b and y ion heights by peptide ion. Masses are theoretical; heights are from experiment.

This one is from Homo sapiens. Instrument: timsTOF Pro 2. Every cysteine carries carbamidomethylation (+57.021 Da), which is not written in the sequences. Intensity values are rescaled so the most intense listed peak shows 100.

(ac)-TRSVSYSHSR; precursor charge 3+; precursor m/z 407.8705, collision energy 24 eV
243.625	95	y4++
262.151	13	y2
480.730	99	b8++
486.242	100	y4
486.267	73	b4
573.299	91	b5
649.305	23	y5
736.337	62	y6
736.362	93	b6

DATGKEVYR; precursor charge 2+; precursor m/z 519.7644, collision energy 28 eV
288.119	31	b3
338.182	52	y2
437.251	39	y3
566.293	18	y4
602.278	29	b6
694.388	21	y5
701.346	24	b7
751.410	100	y6
852.457	27	y7
864.410	6	b8

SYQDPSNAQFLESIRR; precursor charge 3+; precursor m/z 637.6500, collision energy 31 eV
251.103	25	b2
379.161	22	b3
494.188	23	b4
660.379	17	y5
660.855	41	y11++
709.381	48	y12++
766.894	100	y13++
830.924	34	y14++

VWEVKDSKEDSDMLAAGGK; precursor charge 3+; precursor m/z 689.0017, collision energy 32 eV
261.156	26	y3
286.155	25	b2
332.193	14	y4
403.230	11	y5
415.198	12	b3
514.266	21	b4
516.314	26	y6
547.245	12	y11++
551.282	36	b9++
608.796	12	b10++
611.293	19	y12++
647.354	27	y7
654.809	29	y13++
709.825	45	b12++
712.322	32	y14++
757.388	20	b6
762.381	11	y8
775.346	41	b13++
776.370	25	y15++
825.904	36	y16++
844.420	33	b7
849.413	22	y9
867.406	29	b15++
890.425	100	y17++
902.925	41	b16++
931.435	26	b17++
959.946	23	b18++
964.440	47	y10
972.515	17	b8
983.465	32	y18++
1093.483	27	y11
1221.578	31	y12
1308.610	19	y13
1423.637	34	y14

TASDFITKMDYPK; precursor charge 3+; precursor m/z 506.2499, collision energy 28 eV
407.229	34	y3
498.265	28	y8++
522.256	12	y4
571.799	35	y9++
629.313	38	y10++
635.304	40	b6
653.296	40	y5
672.829	100	y11++
708.347	32	y12++
781.391	37	y6
882.439	21	y7
1142.591	15	y9

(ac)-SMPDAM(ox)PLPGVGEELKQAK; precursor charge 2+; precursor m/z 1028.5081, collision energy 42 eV
473.170	89	b4
544.207	100	b5
691.243	35	b6
716.430	62	y6
901.379	51	b8
902.494	15	y8
1001.563	20	y9
1155.637	89	y11
1365.774	35	y13

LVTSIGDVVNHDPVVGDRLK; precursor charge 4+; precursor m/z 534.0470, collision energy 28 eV
213.160	11	b2
416.298	43	y3
442.272	38	y8++
514.324	60	b5
531.325	31	y4
588.346	49	y5
625.336	100	y11++
625.822	59	b12++
674.870	56	y12++
687.415	61	y6
724.404	54	y13++
773.417	11	b15++
781.918	68	y14++
786.483	89	y7
801.928	90	b16++
810.429	78	y15++
866.971	59	y16++
883.536	36	y8
884.509	29	b9
910.487	57	y17++
998.552	32	b10
998.563	9	y9
1135.622	18	y10
1249.665	10	y11

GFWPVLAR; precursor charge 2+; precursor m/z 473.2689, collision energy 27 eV
359.240	7	y3
458.309	10	y4
488.229	13	b4
555.361	100	y5
741.441	21	y6
888.509	10	y7

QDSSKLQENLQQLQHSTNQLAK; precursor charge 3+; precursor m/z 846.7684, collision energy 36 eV
546.252	42	b5
570.312	71	y10++
573.336	18	y5
659.336	58	b6
674.383	50	y6
698.371	67	y12++
700.344	83	b12++
756.886	63	b13++
761.415	47	y7
787.394	46	b7
811.934	100	y14++
876.455	39	y15++
898.474	38	y8
932.961	70	b16++
940.485	74	y16++
997.027	41	y17++
1026.533	23	y9
1030.480	39	b9
1104.590	28	y19++
1139.617	58	y10
1143.564	11	b10
1161.078	38	b20++
1196.596	38	b21++

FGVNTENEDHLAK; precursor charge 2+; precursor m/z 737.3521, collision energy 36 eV
418.208	100	b4
583.320	34	y5
826.405	72	y7
955.448	37	y8
1006.411	48	b9
1056.496	40	y9
1143.470	36	b10
1170.539	64	y10
1256.554	78	b11
1326.628	33	y12

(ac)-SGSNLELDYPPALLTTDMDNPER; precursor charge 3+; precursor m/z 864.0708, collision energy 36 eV
515.257	80	y4
630.273	41	b6
743.357	94	b7
785.383	37	y14++
858.384	87	b8
924.428	64	y16++
980.970	100	y17++
1045.491	71	y18++
1118.500	94	b10